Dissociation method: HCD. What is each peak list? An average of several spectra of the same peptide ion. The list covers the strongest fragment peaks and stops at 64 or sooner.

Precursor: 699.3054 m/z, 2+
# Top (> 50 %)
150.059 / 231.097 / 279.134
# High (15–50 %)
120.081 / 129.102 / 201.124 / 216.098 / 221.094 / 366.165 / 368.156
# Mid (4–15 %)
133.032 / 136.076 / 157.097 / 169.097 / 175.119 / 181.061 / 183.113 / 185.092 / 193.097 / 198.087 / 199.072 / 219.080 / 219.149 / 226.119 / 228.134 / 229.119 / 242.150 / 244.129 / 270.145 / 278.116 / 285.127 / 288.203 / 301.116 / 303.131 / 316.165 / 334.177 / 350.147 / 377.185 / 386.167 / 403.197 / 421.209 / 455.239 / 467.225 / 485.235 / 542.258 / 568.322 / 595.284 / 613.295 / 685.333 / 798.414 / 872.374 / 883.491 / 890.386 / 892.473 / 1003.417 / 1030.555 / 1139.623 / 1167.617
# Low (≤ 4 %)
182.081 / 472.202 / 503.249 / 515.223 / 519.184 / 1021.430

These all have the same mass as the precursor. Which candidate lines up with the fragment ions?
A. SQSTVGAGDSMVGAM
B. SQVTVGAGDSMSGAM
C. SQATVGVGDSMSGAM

SQSTVGAGDSMVGAM, labeled A. The counts of b and y ions that match are 9 for A, 4 for B and 4 for C.

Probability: 99%
Fragment assignments:
150.059 y1
198.087 b2-H2O
199.072 b2-NH3
216.098 b2
221.094 y2
228.134 internal VGA
278.116 y3
301.116 internal GAGD
303.131 b3
377.185 y4
386.167 b4-H2O
485.235 b5-H2O
503.249 b5
542.258 b6-H2O
613.295 b7-H2O
872.374 b10-H2O
890.386 b10
1003.417 b11-H2O
1021.430 b11